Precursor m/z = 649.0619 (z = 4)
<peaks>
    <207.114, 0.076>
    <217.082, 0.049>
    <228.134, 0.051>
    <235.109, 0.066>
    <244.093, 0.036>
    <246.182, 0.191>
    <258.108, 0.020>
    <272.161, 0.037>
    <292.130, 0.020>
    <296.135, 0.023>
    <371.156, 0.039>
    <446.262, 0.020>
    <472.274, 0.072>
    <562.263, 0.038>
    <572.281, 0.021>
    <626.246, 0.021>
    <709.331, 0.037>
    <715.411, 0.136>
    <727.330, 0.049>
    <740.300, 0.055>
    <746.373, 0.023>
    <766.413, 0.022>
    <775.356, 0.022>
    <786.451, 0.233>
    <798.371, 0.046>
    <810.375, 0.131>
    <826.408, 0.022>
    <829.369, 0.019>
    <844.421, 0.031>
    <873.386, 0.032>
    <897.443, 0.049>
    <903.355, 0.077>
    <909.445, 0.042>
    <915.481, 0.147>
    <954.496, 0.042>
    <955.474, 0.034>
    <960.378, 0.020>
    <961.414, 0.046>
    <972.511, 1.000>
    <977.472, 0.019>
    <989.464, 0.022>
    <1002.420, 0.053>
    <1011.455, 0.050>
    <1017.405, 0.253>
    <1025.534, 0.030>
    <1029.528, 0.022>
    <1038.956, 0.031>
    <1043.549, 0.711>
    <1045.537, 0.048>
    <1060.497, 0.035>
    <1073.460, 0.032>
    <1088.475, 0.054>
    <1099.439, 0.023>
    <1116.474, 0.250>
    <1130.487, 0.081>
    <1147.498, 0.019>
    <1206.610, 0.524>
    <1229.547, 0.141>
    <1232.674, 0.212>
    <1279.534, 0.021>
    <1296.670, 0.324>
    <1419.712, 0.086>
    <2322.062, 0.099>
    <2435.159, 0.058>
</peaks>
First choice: SAINETH(+57.02)SNYGGVYAGEASRPEVK
Confidence in the match: 0.80
Lower-ranked matches: SAINE(+57.02)THSNYGGVYAGEASRPEVK, 0.05; something unlisted, 0.15
Measured neutral mass: 2592.218 Da
Annotation (top candidate): 207.114 = int(YA-CO) | 228.134 = int(IN) | 235.109 = int(YA) | 244.093 = int(NE) | 246.182 = y2 | 258.108 = int(AGE) | 272.161 = b3 | 292.130 = int(YAG) | 296.135 = int(TH(+57.02)) | 472.274 = y4 | 715.411 = y6 | 786.451 = y7 | 810.375 = b7 | 915.481 = y8 | 954.496 = y9-H2O | 955.474 = y9-NH3 | 972.511 = y9 | 989.464 = y18++ | 1011.455 = b9 | 1025.534 = y10-H2O | 1043.549 = y10 | 1206.610 = y11 | 1419.712 = y14 | 2322.062 = y21 | 2435.159 = y22

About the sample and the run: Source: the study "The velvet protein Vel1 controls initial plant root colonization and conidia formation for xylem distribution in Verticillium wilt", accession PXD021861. The sample was sourced from Verticillium dahliae JR2. Recorded for this sample: strain: JR2; material: mycelium; medium: potato dextrose medium; time: 72 h growth; extract: GFP-Trap affinity pull-down. Digestion: trypsin. Acquisition instrument: Q Exactive HF. Note that fragments of known charge are reported as if singly charged.